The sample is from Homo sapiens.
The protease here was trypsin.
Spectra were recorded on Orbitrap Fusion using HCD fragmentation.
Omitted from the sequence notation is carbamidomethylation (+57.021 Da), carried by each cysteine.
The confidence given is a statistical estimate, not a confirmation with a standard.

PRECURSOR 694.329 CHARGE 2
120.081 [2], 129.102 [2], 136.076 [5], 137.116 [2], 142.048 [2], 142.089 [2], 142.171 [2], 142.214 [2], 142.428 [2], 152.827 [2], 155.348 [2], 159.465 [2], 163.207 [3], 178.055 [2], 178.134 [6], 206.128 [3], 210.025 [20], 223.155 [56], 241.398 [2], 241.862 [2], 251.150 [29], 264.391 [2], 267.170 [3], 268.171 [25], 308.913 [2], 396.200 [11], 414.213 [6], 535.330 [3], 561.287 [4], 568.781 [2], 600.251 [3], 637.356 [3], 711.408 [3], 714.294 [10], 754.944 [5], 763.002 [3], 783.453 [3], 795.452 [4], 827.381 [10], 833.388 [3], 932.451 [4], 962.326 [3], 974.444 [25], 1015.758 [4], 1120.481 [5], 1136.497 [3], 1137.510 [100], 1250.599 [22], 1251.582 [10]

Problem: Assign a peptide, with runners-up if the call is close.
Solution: HIYFINCGDSR[Label:13C(6)] (99%)

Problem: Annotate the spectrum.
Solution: 120.08 -> imm. F | 136.08 -> imm. Y | 223.16 -> a_2 | 251.15 -> b_2 | 268.17 -> y_2 | 396.20 -> b_3-H2O | 414.21 -> b_3 | 561.29 -> b_4 | 600.25 -> y_5 | 714.29 -> y_6 | 827.38 -> y_7 | 974.44 -> y_8 | 1120.48 -> b_9 | 1137.51 -> y_9 | 1250.60 -> y_10

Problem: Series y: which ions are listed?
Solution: y2, y5, y6, y7, y8, y9 and y10.

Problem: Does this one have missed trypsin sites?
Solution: No missed sites.

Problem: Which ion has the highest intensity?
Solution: Ion: y_9. m/z: 1137.510. Corresponds to the last 9 residues (YFINCGDSR), charge 1+.

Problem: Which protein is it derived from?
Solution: Protein phosphatase 1B (PPM1B, O75688), residues 143 to 153.